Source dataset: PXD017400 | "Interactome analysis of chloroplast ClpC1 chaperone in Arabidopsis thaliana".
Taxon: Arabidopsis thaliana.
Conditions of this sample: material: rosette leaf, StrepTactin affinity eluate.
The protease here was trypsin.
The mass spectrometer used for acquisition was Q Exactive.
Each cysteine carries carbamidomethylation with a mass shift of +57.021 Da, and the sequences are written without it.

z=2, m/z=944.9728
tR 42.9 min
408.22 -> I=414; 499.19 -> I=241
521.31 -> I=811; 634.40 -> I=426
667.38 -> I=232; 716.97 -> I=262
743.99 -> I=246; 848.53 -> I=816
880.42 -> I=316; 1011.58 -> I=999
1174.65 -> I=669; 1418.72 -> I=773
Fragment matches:
m/z 408.22: y3+
m/z 521.31: y4+
m/z 634.40: y5+
m/z 848.53: y7+
m/z 1011.58: y8+
m/z 1174.65: y9+
m/z 1418.72: y11+
Best candidate: AVDGQDEYYTLILNFK
Assignment confidence: fairly high
PTMs: none | Elemental formula: C87H129N19O28 | Monoisotopic mass: 1887.9254 Da | Error: +3.0 ppm | Intensity explained: 79% | Neutral mass: 1887.931 Da